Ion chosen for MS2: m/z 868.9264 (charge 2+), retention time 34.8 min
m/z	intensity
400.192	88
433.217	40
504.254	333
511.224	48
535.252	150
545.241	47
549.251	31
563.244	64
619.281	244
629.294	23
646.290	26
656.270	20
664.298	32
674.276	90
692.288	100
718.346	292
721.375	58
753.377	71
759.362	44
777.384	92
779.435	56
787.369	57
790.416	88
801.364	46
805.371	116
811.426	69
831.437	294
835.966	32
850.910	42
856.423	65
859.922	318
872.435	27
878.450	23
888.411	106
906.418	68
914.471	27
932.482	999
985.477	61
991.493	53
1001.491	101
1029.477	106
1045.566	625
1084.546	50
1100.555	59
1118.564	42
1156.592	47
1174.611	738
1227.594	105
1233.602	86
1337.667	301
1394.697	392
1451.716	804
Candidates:
1) (+27.99)-EKGGYEITIVDASNGR 80%
2) EK(+27.99)GGYEITIVDASNGR 5%
Localization is not certain.
Fragment ions (first sequence): 433.217 [y4] | 504.254 [y5] | 535.252 [a5] | 545.241 [b5-H2O] | 563.244 [b5] | 619.281 [y6] | 664.298 [a6] | 674.276 [b6-H2O] | 692.288 [b6] | 718.346 [y7] | 777.384 [a7] | 787.369 [b7-H2O] | 790.416 [y15++] | 805.371 [b7] | 831.437 [y8] | 859.922 [p-H2O++] | 888.411 [b8-H2O] | 906.418 [b8] | 914.471 [y9-H2O] | 932.482 [y9] | 1001.491 [b9-H2O] | 1045.566 [y10] | 1100.555 [b10-H2O] | 1118.564 [b10] | 1156.592 [y11-H2O] | 1174.611 [y11] | 1233.602 [b11] | 1337.667 [y12] | 1394.697 [y13] | 1451.716 [y14]

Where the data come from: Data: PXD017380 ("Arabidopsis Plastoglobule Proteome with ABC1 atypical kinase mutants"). The sample under study is from Arabidopsis thaliana. The protease here was trypsin. The instrument was Q Exactive.